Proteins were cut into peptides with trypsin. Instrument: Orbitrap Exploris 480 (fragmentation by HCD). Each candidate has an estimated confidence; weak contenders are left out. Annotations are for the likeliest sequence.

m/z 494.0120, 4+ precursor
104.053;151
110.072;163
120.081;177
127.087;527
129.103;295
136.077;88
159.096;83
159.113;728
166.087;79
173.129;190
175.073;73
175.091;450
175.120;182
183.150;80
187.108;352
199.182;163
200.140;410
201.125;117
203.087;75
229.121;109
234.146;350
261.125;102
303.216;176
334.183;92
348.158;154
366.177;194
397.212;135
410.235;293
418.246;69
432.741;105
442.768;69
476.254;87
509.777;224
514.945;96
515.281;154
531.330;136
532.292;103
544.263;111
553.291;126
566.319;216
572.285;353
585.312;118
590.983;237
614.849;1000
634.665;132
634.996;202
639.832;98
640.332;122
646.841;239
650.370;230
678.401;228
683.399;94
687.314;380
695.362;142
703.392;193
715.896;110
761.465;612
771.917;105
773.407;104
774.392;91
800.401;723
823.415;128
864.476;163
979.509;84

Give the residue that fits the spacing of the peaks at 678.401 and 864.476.
Observed 186.075, residue mass 186.079, matched to tryptophan (W).

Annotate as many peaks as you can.
m/z 175.091: a2
m/z 129.103: y1-18
m/z 646.841: y11^2
m/z 590.983: y15^3
m/z 678.401: y5
m/z 634.996: y16^3 13C
m/z 366.177: internal LDH
m/z 703.392: y12^2
m/z 120.081: Imm-F
m/z 303.216: y2
m/z 864.476: y6
m/z 110.072: Imm-H
m/z 515.281: y13^3 13C
m/z 104.053: Imm-M
m/z 531.330: y4
m/z 634.665: y16^3
m/z 553.291: y14^3
m/z 771.917: y13^2
m/z 432.741: y6^2
m/z 532.292: internal FLDR
m/z 514.945: y13^3
m/z 476.254: y16^4
m/z 979.509: y7
m/z 203.087: b2
m/z 418.246: y3

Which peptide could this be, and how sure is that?
- AMLDHLGAGKDWFLDRK (prob. 99%)